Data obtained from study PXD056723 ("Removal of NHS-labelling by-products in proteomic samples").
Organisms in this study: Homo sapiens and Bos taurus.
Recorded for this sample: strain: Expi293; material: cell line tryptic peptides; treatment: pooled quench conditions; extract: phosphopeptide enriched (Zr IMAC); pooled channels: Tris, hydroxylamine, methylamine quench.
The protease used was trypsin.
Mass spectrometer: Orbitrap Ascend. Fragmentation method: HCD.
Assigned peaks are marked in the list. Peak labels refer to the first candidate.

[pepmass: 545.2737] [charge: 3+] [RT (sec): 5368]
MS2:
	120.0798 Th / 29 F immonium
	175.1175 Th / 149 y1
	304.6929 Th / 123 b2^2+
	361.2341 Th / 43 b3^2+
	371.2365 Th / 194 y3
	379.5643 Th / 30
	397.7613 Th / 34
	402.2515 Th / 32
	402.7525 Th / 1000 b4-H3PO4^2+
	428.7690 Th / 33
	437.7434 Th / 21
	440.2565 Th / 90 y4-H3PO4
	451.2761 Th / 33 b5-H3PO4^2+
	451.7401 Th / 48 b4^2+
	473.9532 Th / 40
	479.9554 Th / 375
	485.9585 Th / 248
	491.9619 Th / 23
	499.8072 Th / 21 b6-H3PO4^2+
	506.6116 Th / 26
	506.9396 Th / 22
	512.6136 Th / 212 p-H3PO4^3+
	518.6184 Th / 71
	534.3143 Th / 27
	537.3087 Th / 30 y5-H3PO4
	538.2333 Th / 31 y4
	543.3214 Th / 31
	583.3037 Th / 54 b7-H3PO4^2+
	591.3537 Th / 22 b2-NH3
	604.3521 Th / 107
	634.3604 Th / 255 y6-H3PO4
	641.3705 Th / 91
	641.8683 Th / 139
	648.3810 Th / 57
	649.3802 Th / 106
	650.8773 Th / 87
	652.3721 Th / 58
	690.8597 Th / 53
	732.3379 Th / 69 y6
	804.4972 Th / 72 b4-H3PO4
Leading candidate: (+304.21)-FRLT(+79.97)PPS(+79.97)PVR
Reliability: 0.99
Elemental formula: C62[13C]7H115N17[15N]2O22P2; Calculated mass: 1632.8115 Da; Error: -7.5 ppm; Explained intensity: 59%; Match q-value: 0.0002; Observed mass: 1632.799 Da; Residues whose order the peaks leave open: F1-R2, P8-V9